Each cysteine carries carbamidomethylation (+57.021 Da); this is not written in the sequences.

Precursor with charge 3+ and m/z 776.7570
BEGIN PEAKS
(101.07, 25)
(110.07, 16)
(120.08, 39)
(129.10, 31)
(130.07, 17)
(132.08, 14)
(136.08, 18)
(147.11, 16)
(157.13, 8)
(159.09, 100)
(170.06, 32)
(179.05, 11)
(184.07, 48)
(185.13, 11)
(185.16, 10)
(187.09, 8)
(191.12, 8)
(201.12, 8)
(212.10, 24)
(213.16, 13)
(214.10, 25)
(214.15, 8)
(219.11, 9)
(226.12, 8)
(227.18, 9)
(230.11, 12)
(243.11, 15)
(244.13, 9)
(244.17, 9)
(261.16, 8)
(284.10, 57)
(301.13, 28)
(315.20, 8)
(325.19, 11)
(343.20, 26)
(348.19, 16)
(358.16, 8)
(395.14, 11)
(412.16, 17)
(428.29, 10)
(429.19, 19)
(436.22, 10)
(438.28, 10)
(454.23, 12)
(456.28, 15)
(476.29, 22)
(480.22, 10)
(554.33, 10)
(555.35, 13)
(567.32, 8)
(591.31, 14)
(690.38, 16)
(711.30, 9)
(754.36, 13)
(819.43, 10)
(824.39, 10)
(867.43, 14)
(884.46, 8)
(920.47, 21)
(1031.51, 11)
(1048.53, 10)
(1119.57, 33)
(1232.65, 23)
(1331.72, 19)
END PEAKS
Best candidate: WNQLGTALIVLAQTEVDKSNK
Estimated confidence: 0.99
Mods: none | Elemental formula: C103H170N28O33 | Theoretical neutral mass: 2327.2485 Da | Precursor mass error: +0.3 ppm | Cleavages seen: 15 of 20 | Protein match: Eukaryotic translation initiation factor 2A (NCU06099, Q7S5I8) | Species: Neurospora crassa | Precursor neutral mass: 2327.249 Da
Ions assigned: 101.07 is imm. Q; 129.10 is y1-H2O; 147.11 is y1; 157.13 is internal-AL-CO; 159.09 is imm. W; 185.13 is internal-AL; 185.16 is internal-IV-CO; 212.10 is internal-QT-H2O; 213.16 is internal-IV; 227.18 is internal-LI; 230.11 is internal-QT; 243.11 is internal-NQ; 244.13 is y2-NH3; 261.16 is y2; 284.10 is b2-NH3; 301.13 is b2; 343.20 is internal-VDK; 348.19 is y3; 412.16 is b3-NH3; 429.19 is b3; 476.29 is y4; 591.31 is y5; 690.38 is y6; 754.36 is b7-NH3; 819.43 is y7; 867.43 is b8-NH3; 884.46 is b8; 920.47 is y8; 1031.51 is y9-NH3; 1048.53 is y9; 1119.57 is y10; 1232.65 is y11; 1331.72 is y12

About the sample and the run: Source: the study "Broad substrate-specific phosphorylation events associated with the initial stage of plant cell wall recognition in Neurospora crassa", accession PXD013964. The sample derives from Neurospora crassa. Sample conditions: strain: FGSC 2489; genotype: wild type; medium: Vogel's salts, pre-grown on 2% sucrose; treatment: D-xylose; dose: 2 mM; time: 2 minute. Peptides were produced with trypsin as the protease. Mass spectrometer: Q Exactive.